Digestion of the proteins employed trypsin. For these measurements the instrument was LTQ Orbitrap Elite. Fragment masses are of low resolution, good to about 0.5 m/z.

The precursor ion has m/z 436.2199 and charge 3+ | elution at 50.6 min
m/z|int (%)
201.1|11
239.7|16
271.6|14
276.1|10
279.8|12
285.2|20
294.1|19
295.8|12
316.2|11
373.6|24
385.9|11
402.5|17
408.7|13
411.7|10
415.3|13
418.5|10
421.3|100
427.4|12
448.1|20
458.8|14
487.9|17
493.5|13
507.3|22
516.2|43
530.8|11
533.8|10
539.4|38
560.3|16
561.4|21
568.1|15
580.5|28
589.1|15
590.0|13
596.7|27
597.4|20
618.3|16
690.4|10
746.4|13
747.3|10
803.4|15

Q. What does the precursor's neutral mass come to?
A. 1305.638 Da, found by subtracting 1.00728 from the m/z and multiplying the difference by 3.

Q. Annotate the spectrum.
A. y2 at 294.1, y9(2+) at 516.2, y10(2+) at 580.5, b2 at 276.1, b7 at 803.4, b7(2+) at 402.5, b8(2+) at 458.8, b9(2+) or y9-H2O(2+) at 507.3

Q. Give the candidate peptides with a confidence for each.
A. {"FQNSNDPLPFK": "98%"}

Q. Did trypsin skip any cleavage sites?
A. Zero missed sites.

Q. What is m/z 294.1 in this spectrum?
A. m/z 294.1 corresponds to y2, i.e. the last 2 residues (FK), charge 1+.